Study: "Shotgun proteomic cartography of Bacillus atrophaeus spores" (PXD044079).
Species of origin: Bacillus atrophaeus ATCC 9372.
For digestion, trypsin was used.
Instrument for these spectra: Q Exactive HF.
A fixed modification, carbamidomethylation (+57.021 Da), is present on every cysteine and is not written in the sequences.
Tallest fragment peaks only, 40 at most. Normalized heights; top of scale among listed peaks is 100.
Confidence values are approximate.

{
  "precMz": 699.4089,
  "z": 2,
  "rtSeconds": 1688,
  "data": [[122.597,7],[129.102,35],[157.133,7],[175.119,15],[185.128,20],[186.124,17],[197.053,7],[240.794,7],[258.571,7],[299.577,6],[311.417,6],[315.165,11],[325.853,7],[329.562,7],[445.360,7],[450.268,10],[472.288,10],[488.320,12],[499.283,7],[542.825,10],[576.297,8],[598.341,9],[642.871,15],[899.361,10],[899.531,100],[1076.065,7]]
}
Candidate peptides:
  IAEGKPAKDVLTR, very high
Monoisotopic mass: 1396.8038 Da; Mass error: -0.4 ppm; Bonds covered: 6 of 12; Observed mass: 1396.803 Da; Order taken from the database: G4-K5, P6-D9, V10-T12
Peak identities:
m/z 157.133: a2
m/z 175.119: y1
m/z 185.128: b2
m/z 186.124: int. GK
m/z 315.165: int. EGK
m/z 450.268: y8++
m/z 488.320: y4
m/z 499.283: b5
m/z 542.825: y10++
m/z 598.341: y11-H2O++
m/z 642.871: y12++
m/z 899.531: y8